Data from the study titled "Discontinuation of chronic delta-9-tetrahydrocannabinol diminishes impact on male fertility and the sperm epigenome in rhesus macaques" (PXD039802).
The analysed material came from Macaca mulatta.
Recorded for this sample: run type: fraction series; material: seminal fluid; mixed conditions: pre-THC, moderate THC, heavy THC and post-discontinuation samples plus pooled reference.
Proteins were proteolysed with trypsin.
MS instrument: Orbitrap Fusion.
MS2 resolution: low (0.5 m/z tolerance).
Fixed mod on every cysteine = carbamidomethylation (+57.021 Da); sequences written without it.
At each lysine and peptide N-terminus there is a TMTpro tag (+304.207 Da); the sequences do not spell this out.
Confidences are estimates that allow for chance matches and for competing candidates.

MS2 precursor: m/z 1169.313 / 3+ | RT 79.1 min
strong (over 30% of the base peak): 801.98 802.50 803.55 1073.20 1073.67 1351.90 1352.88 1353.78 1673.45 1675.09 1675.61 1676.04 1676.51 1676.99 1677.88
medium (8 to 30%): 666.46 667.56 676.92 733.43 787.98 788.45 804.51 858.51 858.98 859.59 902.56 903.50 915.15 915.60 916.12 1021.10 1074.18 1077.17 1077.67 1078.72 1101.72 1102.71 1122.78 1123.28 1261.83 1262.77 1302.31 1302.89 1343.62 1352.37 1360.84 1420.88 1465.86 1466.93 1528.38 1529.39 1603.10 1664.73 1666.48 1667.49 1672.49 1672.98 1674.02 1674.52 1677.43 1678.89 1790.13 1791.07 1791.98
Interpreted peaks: 666.46 y(3), 803.55 y(4), 902.56 y(5), 1101.72 y(7), 1261.83 y(8), 1360.84 y(9), 1791.07 y(13), 1021.10 y(15)²⁺, 1077.67 y(16)²⁺, 1352.88 b(6), 676.92 b(6)²⁺, 1465.86 b(7), 733.43 b(7)²⁺, 1603.10 b(8), 801.98 b(8)²⁺, 858.51 b(9)²⁺, 915.15 b(10)²⁺, 1073.67 b(13)²⁺, 1123.28 b(14)²⁺, 1302.89 b(17)²⁺, 1352.37 b(18)²⁺, 1420.88 b(19)²⁺, 1528.38 b(21)²⁺, 667.56 y(3) 13C, 804.51 y(4) 13C, 903.50 y(5) 13C, 1102.71 y(7) 13C, 1353.78 b(6) 13C, 1466.93 b(7) 13C, 1791.98 y(13) 13C
Best hit: KLQCVDLHIISN[+0.9840]DVCAQVHSQK
Confidence in the match: doubtful, 35%
Close rivals: KLQCVDLHIISNDVCAQVHSQK isolated at M+1, doubtful, 30%; KLQCVDLHIISNDVCAQ[+0.9840]VHSQK, doubtful, 20%